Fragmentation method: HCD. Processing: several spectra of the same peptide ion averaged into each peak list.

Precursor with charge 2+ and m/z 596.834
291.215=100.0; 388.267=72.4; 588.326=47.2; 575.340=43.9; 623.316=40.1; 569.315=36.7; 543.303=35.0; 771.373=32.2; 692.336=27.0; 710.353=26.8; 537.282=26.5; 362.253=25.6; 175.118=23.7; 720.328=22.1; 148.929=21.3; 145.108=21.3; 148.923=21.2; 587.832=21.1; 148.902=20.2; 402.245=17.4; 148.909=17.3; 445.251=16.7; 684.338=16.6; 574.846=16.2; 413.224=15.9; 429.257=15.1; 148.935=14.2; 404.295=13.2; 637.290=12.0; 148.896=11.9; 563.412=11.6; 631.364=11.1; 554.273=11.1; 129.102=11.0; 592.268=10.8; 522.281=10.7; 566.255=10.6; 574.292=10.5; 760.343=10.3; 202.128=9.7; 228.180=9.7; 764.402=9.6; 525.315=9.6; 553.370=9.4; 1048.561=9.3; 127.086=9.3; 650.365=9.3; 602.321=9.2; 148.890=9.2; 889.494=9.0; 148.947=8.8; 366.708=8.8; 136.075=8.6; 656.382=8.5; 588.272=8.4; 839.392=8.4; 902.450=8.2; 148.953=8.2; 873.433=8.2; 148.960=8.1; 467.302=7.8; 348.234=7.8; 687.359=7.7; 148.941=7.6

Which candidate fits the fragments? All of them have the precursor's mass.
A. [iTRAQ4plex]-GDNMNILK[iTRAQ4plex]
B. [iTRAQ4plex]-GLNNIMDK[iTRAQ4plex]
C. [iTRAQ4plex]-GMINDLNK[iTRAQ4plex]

B, i.e. [iTRAQ4plex]-GLNNIMDK[iTRAQ4plex].

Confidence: 99%
Fragment annotation:
291.215	y1
537.282	y3
650.365	y4
764.402	y5
202.128	b1
429.257	b3
543.303	b4
656.382	b5
902.450	b7
587.832	precursor-H2O^2+
588.326	precursor-NH3^2+
145.108	tag ion